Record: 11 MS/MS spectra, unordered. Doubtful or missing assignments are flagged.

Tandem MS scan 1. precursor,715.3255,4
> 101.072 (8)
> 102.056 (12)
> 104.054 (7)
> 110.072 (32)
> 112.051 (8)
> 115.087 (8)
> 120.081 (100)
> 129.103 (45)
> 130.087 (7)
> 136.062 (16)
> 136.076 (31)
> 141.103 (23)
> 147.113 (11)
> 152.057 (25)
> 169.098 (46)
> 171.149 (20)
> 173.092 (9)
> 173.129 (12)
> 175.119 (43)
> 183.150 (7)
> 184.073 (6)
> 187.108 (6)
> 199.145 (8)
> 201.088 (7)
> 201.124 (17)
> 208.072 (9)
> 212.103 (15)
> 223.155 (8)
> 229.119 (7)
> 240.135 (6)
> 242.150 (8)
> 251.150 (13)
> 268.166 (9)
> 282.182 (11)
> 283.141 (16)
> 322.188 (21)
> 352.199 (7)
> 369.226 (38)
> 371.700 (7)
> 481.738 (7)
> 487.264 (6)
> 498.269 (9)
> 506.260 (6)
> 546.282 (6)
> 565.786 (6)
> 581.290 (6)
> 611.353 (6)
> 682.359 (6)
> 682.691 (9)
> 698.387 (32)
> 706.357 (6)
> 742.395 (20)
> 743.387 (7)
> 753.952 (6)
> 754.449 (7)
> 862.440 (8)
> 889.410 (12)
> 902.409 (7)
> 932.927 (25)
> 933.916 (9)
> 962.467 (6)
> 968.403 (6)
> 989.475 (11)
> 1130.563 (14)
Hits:
#1 VVST[Phospho]PANMLSGGGGGRPDSSNSTAAHGHR with an M+1 precursor [45%]
#2 VVS[Phospho]TPANMLSGGGGGRPDSSNSTAAHGHR with an M+1 precursor [45%]
Localization is not certain.
Taxon: Neurospora crassa
Ion assignments for the first candidate: 175.119: y1 | 110.072: immonium H | 932.927: y20²⁺ | 171.149: a2 | 889.410: y19²⁺ | 989.475: y21²⁺ | 268.166: b3-H2O | 199.145: b2 | 104.054: immonium M | 506.260: y4

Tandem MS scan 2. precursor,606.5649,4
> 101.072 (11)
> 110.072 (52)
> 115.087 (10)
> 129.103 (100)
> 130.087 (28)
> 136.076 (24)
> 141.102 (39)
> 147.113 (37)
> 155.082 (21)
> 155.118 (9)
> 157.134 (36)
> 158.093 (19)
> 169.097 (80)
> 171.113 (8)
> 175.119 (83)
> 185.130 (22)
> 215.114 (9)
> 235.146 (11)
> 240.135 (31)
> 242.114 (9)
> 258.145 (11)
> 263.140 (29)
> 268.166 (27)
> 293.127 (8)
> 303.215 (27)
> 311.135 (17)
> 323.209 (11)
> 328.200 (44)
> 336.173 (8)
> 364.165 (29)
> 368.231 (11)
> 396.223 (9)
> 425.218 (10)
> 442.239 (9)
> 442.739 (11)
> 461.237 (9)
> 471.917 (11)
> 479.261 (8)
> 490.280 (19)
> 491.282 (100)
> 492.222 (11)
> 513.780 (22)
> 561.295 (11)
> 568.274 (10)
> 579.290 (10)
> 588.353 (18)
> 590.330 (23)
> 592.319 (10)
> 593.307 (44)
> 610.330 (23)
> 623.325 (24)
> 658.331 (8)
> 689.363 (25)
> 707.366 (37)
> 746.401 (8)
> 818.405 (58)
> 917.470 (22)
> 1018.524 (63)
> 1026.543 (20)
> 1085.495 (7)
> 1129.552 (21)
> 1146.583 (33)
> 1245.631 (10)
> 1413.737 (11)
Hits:
#1 QNKPAAPGSSAPAVQTVEQEEKR with an M+1 precursor [99%]
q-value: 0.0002; Taxon: Neurospora crassa
Ion assignments: 175.119: y1 | 1018.524: y8 | 818.405: y6 | 593.307: b6-NH3 | 707.366: y12²⁺ | 1146.583: y9 | 240.135: int. PAA | 268.166: int. PAV | 303.215: y2 | 689.363: y5 | 623.325: y10²⁺ | 610.330: b6 | 917.470: y7 | 1129.552: y9-NH3 | 158.093: y1-NH3 | 368.231: int. KPAA | 101.072: a1 | 561.295: y4 | 1413.737: y12 | 471.917: y12³⁺ | 592.319: b6-H2O | 1245.631: y10 | 215.114: a2 | 242.114: int. PGS | 396.223: int. PAVQ | 336.173: y5-H2O²⁺ | 746.401: b8-H2O

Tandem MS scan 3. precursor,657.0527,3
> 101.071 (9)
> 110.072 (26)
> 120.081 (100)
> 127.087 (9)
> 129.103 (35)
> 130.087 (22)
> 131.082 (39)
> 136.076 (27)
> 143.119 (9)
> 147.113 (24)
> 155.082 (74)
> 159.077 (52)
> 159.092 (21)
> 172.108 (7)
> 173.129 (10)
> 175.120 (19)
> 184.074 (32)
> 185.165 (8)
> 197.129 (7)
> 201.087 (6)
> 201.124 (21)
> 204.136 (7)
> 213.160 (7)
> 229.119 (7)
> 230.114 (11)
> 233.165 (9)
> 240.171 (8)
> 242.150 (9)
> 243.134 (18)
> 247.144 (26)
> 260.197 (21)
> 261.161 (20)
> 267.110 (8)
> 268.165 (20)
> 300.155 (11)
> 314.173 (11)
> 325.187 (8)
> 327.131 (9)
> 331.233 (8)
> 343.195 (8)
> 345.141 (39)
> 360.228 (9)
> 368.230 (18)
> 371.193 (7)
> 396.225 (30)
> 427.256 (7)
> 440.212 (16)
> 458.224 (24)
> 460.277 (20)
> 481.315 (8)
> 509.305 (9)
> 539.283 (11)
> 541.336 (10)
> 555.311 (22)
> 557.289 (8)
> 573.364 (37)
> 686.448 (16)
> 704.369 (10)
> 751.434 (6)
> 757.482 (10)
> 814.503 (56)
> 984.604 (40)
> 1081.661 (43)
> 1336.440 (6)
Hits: unidentified

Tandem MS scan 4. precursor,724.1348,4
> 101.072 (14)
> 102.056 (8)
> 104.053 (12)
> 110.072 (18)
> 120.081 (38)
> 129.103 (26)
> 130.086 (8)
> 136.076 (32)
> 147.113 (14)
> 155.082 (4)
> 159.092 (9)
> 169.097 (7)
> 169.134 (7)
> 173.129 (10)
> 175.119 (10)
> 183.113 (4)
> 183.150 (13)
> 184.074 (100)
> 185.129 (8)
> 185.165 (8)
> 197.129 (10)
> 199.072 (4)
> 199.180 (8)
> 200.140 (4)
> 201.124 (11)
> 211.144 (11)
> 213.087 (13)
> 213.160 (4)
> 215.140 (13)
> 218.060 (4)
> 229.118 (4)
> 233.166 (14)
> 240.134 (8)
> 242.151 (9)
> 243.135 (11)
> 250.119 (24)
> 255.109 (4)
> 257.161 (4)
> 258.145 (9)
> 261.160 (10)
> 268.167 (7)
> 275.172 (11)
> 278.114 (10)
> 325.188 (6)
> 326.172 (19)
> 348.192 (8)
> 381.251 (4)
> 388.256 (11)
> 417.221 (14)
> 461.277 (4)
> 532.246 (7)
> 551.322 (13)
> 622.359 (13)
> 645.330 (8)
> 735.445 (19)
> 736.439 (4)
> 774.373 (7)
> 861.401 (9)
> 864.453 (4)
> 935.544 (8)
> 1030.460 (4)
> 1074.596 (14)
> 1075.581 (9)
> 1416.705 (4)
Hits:
#1 NYEEMLHIIQNSSLVGQSIIAYLQK with an M+2 precursor [80%]
Ion assignments: 136.076: immonium Y | 129.103: y1-H2O | 250.119: a2 | 735.445: y6 | 110.072: immonium H | 101.072: immonium Q | 147.113: y1 | 622.359: y5 | 551.322: y4 | 104.053: immonium M | 388.256: y3 | 275.172: y2 | 278.114: b2 | 258.145: y2-NH3 | 102.056: immonium E | 130.086: y1-NH3 | 935.544: y8 | 348.192: int. IAY | 257.161: y2-H2O | 1030.460: b8 | 461.277: int. IIAY

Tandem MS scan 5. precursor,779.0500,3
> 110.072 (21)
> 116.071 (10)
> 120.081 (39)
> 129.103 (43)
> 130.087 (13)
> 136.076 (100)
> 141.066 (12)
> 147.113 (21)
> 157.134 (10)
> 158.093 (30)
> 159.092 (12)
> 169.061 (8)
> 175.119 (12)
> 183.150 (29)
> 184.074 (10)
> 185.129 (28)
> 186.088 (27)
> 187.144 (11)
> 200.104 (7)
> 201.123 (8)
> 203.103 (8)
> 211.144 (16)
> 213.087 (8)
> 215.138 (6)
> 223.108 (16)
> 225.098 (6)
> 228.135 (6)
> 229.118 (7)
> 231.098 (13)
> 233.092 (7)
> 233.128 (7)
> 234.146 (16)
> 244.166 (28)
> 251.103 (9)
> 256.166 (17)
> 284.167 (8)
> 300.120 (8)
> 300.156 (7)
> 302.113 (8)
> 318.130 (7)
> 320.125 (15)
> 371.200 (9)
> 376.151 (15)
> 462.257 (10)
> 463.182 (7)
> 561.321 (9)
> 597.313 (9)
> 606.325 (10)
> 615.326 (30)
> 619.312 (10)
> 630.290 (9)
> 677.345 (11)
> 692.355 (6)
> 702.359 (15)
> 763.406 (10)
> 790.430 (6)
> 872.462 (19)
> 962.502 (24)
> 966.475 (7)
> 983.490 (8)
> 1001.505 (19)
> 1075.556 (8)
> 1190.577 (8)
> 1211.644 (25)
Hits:
#1 NASGGQGSSTIYPIEGLSPFSHK with an M+1 precursor [90%]
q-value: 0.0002; Taxon: Neurospora crassa
Ion assignments: 136.076: immonium Y | 129.103: y1-H2O | 120.081: immonium F | 158.093: a2 | 615.326: y5 | 183.150: int. PI-CO | 186.088: b2 | 1211.644: y11 | 147.113: y1 | 110.072: immonium H | 1001.505: y9 | 872.462: y8 | 211.144: int. PI | 702.359: y6 | 130.087: y1-NH3 | 187.144: int. TI-CO | 606.325: y11²⁺ | 371.200: y3 | 597.313: y5-H2O | 983.490: y9-H2O | 169.061: b2-NH3 | 201.123: int. LS | 300.156: int. IEG | 215.138: int. TI | 225.098: int. SH

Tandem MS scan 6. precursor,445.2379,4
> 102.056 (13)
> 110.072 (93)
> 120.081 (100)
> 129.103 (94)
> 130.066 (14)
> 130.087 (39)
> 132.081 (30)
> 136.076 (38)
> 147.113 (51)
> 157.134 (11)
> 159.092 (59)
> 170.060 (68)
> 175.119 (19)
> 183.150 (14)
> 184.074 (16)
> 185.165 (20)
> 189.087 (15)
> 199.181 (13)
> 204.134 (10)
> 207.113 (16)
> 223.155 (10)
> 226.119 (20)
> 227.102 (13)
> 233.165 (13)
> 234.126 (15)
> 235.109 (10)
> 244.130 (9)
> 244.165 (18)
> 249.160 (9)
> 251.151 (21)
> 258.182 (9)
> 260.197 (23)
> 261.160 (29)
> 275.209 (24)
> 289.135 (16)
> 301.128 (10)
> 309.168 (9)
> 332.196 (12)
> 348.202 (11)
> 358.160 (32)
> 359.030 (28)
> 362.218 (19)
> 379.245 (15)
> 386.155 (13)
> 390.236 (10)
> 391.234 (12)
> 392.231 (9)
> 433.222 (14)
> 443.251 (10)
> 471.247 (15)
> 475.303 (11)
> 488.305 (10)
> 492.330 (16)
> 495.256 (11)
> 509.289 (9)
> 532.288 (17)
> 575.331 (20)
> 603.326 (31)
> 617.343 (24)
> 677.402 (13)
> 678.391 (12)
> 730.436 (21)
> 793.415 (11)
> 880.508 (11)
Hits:
#1 WFSEPLHYLTLDKK with an M+1 precursor [85%]
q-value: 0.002; Taxon: Neurospora crassa
Ion assignments: 120.081: immonium F | 129.103: y1-H2O | 110.072: immonium H | 159.092: immonium W | 147.113: y1 | 130.087: y1-NH3 | 136.076: immonium Y | 275.209: y2 | 102.056: immonium E | 348.202: int. PLH | 880.508: y7 | 443.251: int. LTLD | 390.236: y3 | 509.289: y8²⁺ | 258.182: y2-NH3

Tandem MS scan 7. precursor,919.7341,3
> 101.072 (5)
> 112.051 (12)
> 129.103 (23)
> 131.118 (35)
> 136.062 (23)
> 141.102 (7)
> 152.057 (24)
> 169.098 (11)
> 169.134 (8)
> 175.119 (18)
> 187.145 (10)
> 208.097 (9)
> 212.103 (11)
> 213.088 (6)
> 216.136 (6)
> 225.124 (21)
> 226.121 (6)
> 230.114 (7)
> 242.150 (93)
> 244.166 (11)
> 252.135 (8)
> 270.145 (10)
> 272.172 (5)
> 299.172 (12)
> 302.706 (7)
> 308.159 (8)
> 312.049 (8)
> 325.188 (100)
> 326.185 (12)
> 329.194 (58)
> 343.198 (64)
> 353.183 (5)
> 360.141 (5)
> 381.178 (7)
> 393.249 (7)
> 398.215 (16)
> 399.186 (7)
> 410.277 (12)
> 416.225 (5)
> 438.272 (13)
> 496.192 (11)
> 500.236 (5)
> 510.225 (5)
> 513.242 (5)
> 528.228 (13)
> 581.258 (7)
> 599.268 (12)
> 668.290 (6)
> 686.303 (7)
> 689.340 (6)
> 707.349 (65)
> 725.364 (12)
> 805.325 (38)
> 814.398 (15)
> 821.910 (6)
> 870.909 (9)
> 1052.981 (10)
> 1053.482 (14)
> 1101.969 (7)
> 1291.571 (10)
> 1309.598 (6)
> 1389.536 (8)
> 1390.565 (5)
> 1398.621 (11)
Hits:
#1 LQTIPATEEASKPSGMET[Phospho]PPDS[Phospho]PGR with an M+1 precursor [75%]
#2 LQTIPATEEAS[Phospho]KPSGMETPPDS[Phospho]PGR with an M+1 precursor [10%]
Localization is not certain.
Ion assignments for the first candidate: 325.188: b3-H2O | 242.150: b2 | 707.349: y7-H3PO4 | 343.198: b3 | 329.194: y3 | 805.325: y7 | 225.124: b2-NH3 | 175.119: y1 | 398.215: y4-H3PO4 | 438.272: b4-H2O | 528.228: int. PATEE | 599.268: int. PATEEA | 169.098: int. PA | 496.192: y4 | 212.103: int. QT-H2O | 270.145: int. PAT | 252.135: int. PAT-H2O | 230.114: int. QT | 141.102: int. PA-CO | 1101.969: y21-H3PO4²⁺ | 399.186: int. PATE | 216.136: int. SK | 213.088: int. PD | 101.072: immonium Q | 513.242: y5-H3PO4 | 360.141: int. TEE

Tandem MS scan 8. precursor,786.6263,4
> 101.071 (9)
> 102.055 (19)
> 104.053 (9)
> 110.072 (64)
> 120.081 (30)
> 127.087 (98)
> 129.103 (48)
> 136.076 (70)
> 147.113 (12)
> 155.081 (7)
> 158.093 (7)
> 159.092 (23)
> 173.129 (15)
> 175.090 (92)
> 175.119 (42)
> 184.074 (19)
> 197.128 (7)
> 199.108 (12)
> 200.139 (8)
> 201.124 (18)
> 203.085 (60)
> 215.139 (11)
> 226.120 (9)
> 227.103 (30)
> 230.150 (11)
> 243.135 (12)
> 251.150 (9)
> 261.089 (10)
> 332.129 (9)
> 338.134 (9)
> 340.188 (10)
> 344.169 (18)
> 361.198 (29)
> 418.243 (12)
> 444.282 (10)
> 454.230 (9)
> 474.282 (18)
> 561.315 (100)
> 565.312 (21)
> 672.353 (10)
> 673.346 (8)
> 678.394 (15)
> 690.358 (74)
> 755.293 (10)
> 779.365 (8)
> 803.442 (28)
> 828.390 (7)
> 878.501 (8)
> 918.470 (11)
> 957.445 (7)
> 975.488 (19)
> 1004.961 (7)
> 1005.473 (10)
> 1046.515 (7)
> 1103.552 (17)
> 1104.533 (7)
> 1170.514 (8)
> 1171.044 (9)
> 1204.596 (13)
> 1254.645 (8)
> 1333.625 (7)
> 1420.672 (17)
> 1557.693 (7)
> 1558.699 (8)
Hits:
#1 AMEPELNKMDEALLHSETGAGDLESIWR with an M+1 precursor [90%]
#2 AMEPELN[Deamidated]KMDEALLHSETGAGDLESIWR [5%]
A deamidated peptide is hard to tell from a heavier isotope of the unmodified one.
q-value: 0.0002; Taxon: Neurospora crassa
Ion assignments for the first candidate: 561.315: y4 | 175.090: a2 | 690.358: y5 | 110.072: immonium H | 203.085: b2 | 175.119: y1 | 227.103: int. EP | 361.198: y2 | 803.442: y6 | 159.092: immonium W | 102.055: immonium E | 975.488: y8 | 344.169: y2-NH3 | 474.282: y3 | 201.124: int. SI | 1103.552: y10 | 1420.672: y13 | 173.129: int. SI-CO | 1204.596: y11 | 243.135: int. EL | 199.108: int. EP-CO | 215.139: int. EL-CO | 918.470: y7 | 261.089: int. ME | 340.188: int. PEL | 672.353: y5-H2O | 332.129: b3 | 454.230: int. PELN | 104.053: immonium M | 251.150: int. LH | 779.365: y14²⁺ | 158.093: y1-NH3

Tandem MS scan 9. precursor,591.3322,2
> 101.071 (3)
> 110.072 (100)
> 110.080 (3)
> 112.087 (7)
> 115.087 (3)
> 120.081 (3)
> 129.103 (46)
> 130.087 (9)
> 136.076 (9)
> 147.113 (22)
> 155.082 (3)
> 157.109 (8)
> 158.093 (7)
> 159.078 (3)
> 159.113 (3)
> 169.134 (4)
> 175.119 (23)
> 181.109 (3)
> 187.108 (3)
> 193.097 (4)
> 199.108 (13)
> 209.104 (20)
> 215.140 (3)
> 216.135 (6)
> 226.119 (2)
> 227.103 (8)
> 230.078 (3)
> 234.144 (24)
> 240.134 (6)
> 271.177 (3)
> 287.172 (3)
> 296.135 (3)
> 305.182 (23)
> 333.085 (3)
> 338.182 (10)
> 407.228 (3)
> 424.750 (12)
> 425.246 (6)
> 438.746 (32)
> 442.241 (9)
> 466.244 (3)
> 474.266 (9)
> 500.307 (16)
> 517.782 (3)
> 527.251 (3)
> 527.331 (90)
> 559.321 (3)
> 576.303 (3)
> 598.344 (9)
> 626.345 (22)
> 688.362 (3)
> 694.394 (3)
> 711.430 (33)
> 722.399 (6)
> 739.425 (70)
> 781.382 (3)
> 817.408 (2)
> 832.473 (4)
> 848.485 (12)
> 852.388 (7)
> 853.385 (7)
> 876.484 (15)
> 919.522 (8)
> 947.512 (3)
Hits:
#1 RPVSWIHASK with an M+1 precursor [99%]
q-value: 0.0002; Taxon: Neurospora crassa
Ion assignments: 110.072: immonium H | 739.425: b6 | 129.103: y1-H2O | 711.430: a6 | 438.746: b7²⁺ | 234.144: y2 | 305.182: y3 | 147.113: y1 | 626.345: b5 | 209.104: int. HA | 876.484: b7 | 848.485: a7 | 442.241: y4 | 130.087: y1-NH3 | 474.266: b8²⁺ | 598.344: a5 | 112.087: immonium R-NH3 | 722.399: b6-NH3 | 216.135: y2-H2O | 287.172: y3-H2O | 187.108: int. VS | 159.113: int. VS-CO | 517.782: b9²⁺ | 159.078: int. AS | 296.135: int. HAS | 181.109: int. HA-CO

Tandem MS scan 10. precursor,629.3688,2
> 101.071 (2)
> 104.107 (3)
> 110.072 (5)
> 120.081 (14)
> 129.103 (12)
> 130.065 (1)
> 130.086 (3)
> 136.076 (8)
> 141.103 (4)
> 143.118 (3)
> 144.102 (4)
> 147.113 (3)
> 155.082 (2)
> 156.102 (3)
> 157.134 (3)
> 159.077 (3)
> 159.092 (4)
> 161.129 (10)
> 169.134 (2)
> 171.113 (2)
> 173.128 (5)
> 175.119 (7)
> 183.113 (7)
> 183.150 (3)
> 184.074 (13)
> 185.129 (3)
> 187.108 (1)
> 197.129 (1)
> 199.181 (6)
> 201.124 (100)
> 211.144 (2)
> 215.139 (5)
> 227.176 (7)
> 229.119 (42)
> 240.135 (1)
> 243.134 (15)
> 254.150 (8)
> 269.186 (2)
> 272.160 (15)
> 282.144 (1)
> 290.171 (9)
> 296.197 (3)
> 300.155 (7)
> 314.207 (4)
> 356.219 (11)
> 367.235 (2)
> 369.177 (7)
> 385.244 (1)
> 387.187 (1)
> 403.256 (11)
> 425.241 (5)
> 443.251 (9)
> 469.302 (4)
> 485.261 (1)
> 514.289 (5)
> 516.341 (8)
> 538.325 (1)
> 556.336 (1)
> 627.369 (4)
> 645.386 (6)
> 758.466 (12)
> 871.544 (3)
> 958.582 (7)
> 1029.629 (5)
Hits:
#1 DLASLLEILE[Methyl]K [85%]
Mass error: +0.2 ppm; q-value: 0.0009; Taxon: Neurospora crassa
Ion assignments: 201.124: a2 | 229.119: b2 | 243.134: int. LE | 272.160: a3 | 129.103: y1-H2O | 758.466: y6 | 403.256: y3 | 356.219: int. LLE | 443.251: int. SLLE | 290.171: y2 | 516.341: y4 | 300.155: b3 | 958.582: y8 | 227.176: int. LL | 369.177: b4-H2O | 645.386: y5 | 199.181: int. LL-CO | 1029.629: y9 | 215.139: int. LE-CO | 627.369: y5-H2O | 469.302: int. LLEI | 314.207: int. SLL | 871.544: y7 | 159.077: int. AS | 185.129: int. LA | 147.113: y1 | 157.134: int. LA-CO | 296.197: int. SLL-H2O | 130.086: y1-NH3 | 282.144: b3-H2O | 387.187: b4 | 385.244: y3-H2O

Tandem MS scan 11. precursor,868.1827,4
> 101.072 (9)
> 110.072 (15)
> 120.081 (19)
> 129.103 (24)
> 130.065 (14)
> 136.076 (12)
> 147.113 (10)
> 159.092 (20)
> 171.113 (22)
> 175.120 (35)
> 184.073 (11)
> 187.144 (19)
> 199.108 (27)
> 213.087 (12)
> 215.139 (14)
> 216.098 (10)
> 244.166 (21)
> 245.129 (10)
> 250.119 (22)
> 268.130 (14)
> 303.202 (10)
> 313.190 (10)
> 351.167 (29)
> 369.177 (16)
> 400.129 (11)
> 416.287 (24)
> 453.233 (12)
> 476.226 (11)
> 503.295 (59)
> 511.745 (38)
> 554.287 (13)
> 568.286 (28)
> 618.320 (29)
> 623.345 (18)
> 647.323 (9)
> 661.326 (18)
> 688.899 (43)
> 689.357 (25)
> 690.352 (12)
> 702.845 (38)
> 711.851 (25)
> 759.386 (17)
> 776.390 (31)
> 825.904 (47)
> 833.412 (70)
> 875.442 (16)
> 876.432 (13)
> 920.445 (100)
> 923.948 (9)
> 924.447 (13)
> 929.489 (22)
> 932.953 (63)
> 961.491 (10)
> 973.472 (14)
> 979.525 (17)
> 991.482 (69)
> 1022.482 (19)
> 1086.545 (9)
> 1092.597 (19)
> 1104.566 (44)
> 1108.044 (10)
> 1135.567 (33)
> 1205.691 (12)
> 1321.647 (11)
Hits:
#1 LGTYHGHQGAIWTIDVDPTSTILASGSADNTIR with an M+2 precursor [99%]
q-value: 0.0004; Taxon: Neurospora crassa
Ion assignments: 920.445: y9 | 833.412: y8 | 991.482: y10 | 932.953: b17²⁺ | 503.295: y4 | 825.904: b15²⁺ | 1104.566: y11 | 702.845: b13-H2O²⁺ | 511.745: b10²⁺ | 175.120: y1 | 1135.567: b11 | 776.390: y7 | 618.320: y5 | 568.286: b11²⁺ | 199.108: int. PT | 711.851: b13²⁺ | 689.357: y6 | 171.113: b2 | 244.166: a3 | 159.092: immonium W | 1022.482: b10 | 187.144: int. TI-CO | 661.326: b12²⁺ | 759.386: b14-H2O²⁺ | 875.442: b16²⁺ | 110.072: immonium H | 973.472: y10-H2O | 215.139: int. TI | 924.447: b17-NH3²⁺ | 213.087: int. DP | 136.076: immonium Y | 476.226: b9²⁺ | 1321.647: b12 | 216.098: int. NT | 923.948: b17-H2O²⁺ | 101.072: immonium Q

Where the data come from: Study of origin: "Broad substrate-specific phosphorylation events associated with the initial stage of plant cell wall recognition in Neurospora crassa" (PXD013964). The biological source of the sample is Neurospora crassa. The enzyme used for digestion was trypsin. The experiment used Q Exactive as its mass spectrometer.